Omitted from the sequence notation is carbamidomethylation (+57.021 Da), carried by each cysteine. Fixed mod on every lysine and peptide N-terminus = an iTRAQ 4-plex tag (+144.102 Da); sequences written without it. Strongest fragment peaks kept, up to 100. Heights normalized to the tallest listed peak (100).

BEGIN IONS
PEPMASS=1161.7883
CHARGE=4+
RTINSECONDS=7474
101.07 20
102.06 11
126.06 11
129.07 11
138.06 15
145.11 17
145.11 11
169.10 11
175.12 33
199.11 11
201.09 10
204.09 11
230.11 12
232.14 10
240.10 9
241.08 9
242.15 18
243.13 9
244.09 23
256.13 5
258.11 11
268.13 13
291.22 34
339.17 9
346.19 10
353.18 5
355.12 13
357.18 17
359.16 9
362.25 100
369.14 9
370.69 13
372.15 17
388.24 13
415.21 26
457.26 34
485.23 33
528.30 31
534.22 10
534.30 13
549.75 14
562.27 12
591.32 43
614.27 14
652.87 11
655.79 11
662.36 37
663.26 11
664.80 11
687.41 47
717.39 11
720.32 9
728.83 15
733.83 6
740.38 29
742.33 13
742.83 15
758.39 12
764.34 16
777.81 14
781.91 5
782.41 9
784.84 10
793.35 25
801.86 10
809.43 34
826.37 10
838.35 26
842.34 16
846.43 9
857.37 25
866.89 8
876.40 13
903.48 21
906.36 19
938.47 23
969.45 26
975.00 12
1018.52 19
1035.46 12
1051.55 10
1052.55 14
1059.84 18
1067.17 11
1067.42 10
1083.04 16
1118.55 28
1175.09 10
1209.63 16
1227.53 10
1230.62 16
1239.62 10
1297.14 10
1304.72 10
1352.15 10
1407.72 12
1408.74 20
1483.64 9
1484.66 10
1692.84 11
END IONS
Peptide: SRS(ph)APDGGDEETQEQLQDQIAESGSIEEEEKTDNATLLR
Estimated confidence: very high
PTMs: phosphorylation on S3
Formula: C180[13C]6H304N53[15N]2O81P
Calculated monoisotopic mass: 4643.1239 Da
Intensity explained: 54%
Cleavages seen: 20 of 38
Taxon: Mus musculus
Precursor neutral mass: 4643.124 Da
Order not shown by the fragments: S3-D6, G7-D9, T12-Q13, L16-Q19, G24-I26, E30-K31, T32-D33, N34-L38
Interpreted peaks:
175.12 y1+
687.41 y6+
903.48 y8+
1304.72 y10+
652.87 y10++
717.39 y11++
781.91 y12++
846.43 y13++
975.00 y16++
1018.52 y17++
1083.04 y18++
1118.55 y19++
1175.09 y20++
232.14 b1+
388.24 b2+
838.35 b6+
1067.42 b9+
534.22 b9++
663.26 b11++
777.81 b13++
842.34 b14++
906.36 b15++
1230.62 y21-NH3++
1352.15 y23-NH3++
457.26 b3-H3PO4+
528.30 b4-H3PO4+
740.38 b6-H3PO4+
370.69 b6-H3PO4++
969.45 b9-H3PO4+
485.23 b9-H3PO4++
549.75 b10-H3PO4++
1227.53 b11-H3PO4+
614.27 b11-H3PO4++
664.80 b12-H3PO4++
728.83 b13-H3PO4++
793.35 b14-H3PO4++
857.37 b15-H3PO4++
1035.46 b18-H3PO4++
169.10 internal AP
201.09 internal AE
230.11 internal TQ
240.10 internal QE-H2O
242.15 internal QL
243.13 internal IE
244.09 internal QD
258.11 internal QE
357.18 internal LQD
359.16 internal ETQ
372.15 internal QDQ
101.07 Q immonium
102.06 E immonium
145.11 cleaved tag
782.41 y12++ iso1

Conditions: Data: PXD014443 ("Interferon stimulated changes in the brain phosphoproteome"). The sample material stems from Mus musculus. Sample conditions: material: primary astrocytes; extract: singly phosphorylated peptides; fraction: 2. Proteolytic enzyme: trypsin. Instrument: Q Exactive.